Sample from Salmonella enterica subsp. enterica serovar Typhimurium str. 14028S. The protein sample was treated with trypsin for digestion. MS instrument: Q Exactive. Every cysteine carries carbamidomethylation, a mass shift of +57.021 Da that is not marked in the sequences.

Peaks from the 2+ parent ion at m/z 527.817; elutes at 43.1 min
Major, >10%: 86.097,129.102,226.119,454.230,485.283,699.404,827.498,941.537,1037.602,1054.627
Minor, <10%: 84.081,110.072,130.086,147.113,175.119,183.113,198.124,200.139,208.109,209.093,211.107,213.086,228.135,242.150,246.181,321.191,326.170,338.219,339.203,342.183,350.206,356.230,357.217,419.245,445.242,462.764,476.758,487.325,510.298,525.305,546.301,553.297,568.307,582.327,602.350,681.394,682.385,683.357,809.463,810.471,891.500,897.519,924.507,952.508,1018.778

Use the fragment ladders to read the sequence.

Since the precursor at m/z 527.817 has charge 2+, its neutral mass is 1053.619 Da.

In the y series, reading runs from the C-terminus and begins at water plus a proton (19.018):
y1 147.113: +128.095 = K
y2 246.181: +99.068 = V
y4 487.325: +241.144 = possibly L/I + Q (order not shown)
y5 602.350: +115.025 = D
y6 699.404: +97.054 = P
y7 827.498: +128.094 = K
y8 941.537: +114.039 = N
Mass difference, last y ion to MH+: 113.09 = L/I

With a proton (1.007) as the starting point, the b ladder from the N-terminus reads:
b2 228.135: +227.128 = possibly A + R, or L/I + N, or Q + V (order not shown)
b3 356.230: +128.095 = K
b5 568.307: +212.077 = possibly D + P (order not shown)
b6 681.394: +113.087 = L/I
What is left from the last b ion to MH+ less water: 355.22 = a stretch that the mass alone does not identify

From b 681.394, y 246.181 and the neutral mass: 128.06 = Q

Sequence matched: LNKPDLQVK (theoretical mass 1053.618 Da). The mass differences alone cannot distinguish L from I.

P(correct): 99%
Fragment assignments:
| m/z | ion |
|---|---|
| 699.404 | y6 |
| 129.102 | y1-H2O |
| 827.498 | y7 |
| 1054.627 | precursor |
| 941.537 | y8 |
| 86.097 | imm L/I |
| 454.230 | int(PDLQ) |
| 553.297 | int(PDLQV) |
| 487.325 | y4 |
| 84.081 | imm K-NH3 |
| 810.471 | y7-NH3 |
| 228.135 | b2 |
| 602.350 | y5 |
| 211.107 | b2-NH3 |
| 681.394 | b6 |
| 147.113 | y1 |
| 246.181 | y2 |
| 339.203 | b3-NH3 |
| 130.086 | y1-NH3 |
| 200.139 | a2 |
| 326.170 | int(PDL) |
| 242.150 | int(LQ) |
| 356.230 | b3 |
| 924.507 | y8-NH3 |
| 213.086 | int(PD) |
| 350.206 | y6^2 |
| 682.385 | y6-NH3 |
| 568.307 | b5 |
| 338.219 | b3-H2O |
| 462.764 | y8-NH3^2 |
| 891.500 | b8-NH3 |
| 357.217 | y3-NH3 |